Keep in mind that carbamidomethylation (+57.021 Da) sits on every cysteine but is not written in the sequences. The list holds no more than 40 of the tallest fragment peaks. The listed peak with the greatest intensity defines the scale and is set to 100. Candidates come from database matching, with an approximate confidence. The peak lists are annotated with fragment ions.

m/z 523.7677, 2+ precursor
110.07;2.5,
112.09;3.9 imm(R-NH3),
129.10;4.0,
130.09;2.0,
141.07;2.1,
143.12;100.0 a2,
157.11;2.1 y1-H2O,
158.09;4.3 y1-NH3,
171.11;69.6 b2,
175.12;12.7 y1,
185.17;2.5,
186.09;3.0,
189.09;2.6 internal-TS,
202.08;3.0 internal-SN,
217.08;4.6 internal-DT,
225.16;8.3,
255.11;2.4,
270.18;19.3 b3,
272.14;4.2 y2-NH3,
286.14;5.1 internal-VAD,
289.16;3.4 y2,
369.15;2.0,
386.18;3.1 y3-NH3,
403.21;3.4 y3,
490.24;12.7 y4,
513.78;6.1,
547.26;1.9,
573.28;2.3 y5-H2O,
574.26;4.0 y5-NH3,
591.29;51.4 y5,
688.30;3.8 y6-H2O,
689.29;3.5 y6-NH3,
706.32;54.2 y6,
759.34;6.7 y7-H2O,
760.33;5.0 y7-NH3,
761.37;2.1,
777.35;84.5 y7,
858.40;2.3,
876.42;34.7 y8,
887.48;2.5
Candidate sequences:
1. GIVADTSNNR 0.99
Modified residues: none
Precursor mass error: +5.4 ppm
Explained intensity: 92%
Bonds covered: 8 of 9
Source protein: Probable NADPH dehydrogenase (CAALFM_C601420CA, Q5A4J9)
Species: Candida albicans
Observed mass: 1045.521 Da
Order not shown by the fragments: G1-I2

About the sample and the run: The sample was taken from Candida albicans. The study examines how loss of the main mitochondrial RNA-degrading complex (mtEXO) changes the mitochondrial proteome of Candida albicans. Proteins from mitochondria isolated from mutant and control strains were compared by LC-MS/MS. Sample conditions: material: isolated mitochondria; extract: FASP trypsin digest. Cleavage enzyme: trypsin. Instrument: LTQ Orbitrap Elite; fragmentation: HCD.